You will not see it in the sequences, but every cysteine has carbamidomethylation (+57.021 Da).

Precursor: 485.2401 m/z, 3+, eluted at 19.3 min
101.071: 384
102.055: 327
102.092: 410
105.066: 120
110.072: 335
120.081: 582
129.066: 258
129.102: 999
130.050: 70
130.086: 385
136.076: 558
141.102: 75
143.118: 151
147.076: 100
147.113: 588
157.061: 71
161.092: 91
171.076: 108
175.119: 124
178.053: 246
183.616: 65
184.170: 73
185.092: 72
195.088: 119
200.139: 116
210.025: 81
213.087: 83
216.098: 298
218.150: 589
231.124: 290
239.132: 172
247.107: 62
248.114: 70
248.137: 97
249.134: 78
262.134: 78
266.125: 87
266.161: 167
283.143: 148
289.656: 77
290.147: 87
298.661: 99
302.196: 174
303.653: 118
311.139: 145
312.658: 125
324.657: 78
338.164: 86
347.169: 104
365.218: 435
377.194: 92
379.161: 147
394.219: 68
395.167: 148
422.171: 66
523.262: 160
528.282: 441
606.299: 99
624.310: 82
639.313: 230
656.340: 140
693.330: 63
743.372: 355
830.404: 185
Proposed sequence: KHGAETSSQYFAK
How sure: 99%
Alternative assignments: n/a
Molecular formula: C64H96N18O21; Monoisotopic mass: 1452.6997 Da; Bond coverage: 10 of 12; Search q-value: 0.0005; Neutral mass: 1452.698 Da
Ion assignments: 101.07: imm. Q, 102.06: imm. E, 110.07: imm. H, 120.08: imm. F, 129.07: internal-GA, 129.10: y1-H2O, 130.09: y1-NH3, 136.08: imm. Y, 147.11: y1, 195.09: internal-HG, 200.14: y2-H2O, 216.10: internal-SQ, 218.15: y2, 249.13: b2-NH3, 262.13: b5++, 266.13: internal-HGA, 266.16: b2, 283.14: internal-YF-CO, 303.65: b6-H2O++, 311.14: internal-YF, 312.66: b6++, 347.17: b7-H2O++, 365.22: y3, 377.19: b4-NH3, 379.16: internal-SQY, 394.22: b4, 395.17: internal-HGAE, 523.26: b5, 528.28: y4, 606.30: b6-H2O, 624.31: b6, 639.31: y5-NH3, 656.34: y5, 693.33: b7-H2O, 743.37: y6, 830.40: y7

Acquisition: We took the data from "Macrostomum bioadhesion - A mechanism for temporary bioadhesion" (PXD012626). The sample was taken from Macrostomum lignano. The sample: strain: DV1; material: adhesive footprints. The digesting enzyme was trypsin. Data were collected with HCD fragmentation on Q Exactive.